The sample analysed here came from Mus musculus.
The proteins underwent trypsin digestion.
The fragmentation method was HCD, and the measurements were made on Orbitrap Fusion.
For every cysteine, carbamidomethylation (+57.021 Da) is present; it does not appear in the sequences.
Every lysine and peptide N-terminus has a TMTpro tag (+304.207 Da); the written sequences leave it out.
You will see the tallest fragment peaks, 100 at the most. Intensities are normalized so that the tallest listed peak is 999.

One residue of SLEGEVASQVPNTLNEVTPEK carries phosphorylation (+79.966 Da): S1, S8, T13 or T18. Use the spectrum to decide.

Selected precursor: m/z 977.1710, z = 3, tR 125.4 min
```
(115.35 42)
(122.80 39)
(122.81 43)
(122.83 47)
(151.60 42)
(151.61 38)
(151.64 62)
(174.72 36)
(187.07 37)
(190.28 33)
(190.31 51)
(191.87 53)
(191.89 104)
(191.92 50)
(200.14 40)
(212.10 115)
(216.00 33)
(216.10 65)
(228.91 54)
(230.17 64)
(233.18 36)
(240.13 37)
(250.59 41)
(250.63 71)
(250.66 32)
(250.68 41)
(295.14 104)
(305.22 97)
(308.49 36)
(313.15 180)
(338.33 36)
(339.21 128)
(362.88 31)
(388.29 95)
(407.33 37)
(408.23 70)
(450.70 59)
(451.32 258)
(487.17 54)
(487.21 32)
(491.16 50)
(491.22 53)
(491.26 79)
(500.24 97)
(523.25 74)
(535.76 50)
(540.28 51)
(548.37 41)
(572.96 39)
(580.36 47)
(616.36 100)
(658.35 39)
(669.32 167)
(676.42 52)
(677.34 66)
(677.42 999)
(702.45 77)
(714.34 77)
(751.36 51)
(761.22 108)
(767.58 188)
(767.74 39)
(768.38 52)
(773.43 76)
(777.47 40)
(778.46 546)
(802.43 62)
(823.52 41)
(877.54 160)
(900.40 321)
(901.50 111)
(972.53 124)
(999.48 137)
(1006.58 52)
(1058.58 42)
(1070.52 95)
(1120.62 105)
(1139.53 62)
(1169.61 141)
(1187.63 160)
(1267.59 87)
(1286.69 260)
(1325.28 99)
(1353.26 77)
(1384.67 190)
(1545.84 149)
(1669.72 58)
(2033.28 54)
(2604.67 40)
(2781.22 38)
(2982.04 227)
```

On the basis of b5 at 900.40, b6 at 999.48 and b7 at 1070.52, the site that fits is S1, not S8. A fit to b5 at 900.40, b10 at 1384.67 and y11 at 1545.84 is obtained with S1 and not with T13. S1, not T18, is consistent with y4 at 778.46, b5 at 900.40 and b10 at 1384.67. The modification sits at S1, so the peptide is S[+79.9663]LEGEVASQVPNTLNEVTPEK.

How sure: 99%
Matched peaks:
* 451.32 = y1
* 580.36 = y2
* 677.42 = y3
* 339.21 = y3^2
* 778.46 = y4
* 877.54 = y5
* 1006.58 = y6
* 1120.62 = y7
* 1545.84 = y11
* 773.43 = y11^2
* 714.34 = b3
* 900.40 = b5
* 999.48 = b6
* 1070.52 = b7
* 1384.67 = b10
* 616.36 = b3-H3PO4
* 802.43 = b5-H3PO4
* 901.50 = b6-H3PO4
* 972.53 = b7-H3PO4
* 1139.53 = b8-H2O
* 1187.63 = b9-H3PO4
* 1267.59 = b9-H2O
* 1286.69 = b10-H3PO4
* 187.07 = int EG
* 212.10 = int PN
* 216.10 = int SQ
* 295.14 = int PNT-H2O
* 313.15 = int PNT
* 540.28 = int PNTLN
* 669.32 = int PNTLNE
* 305.22 = cleaved tag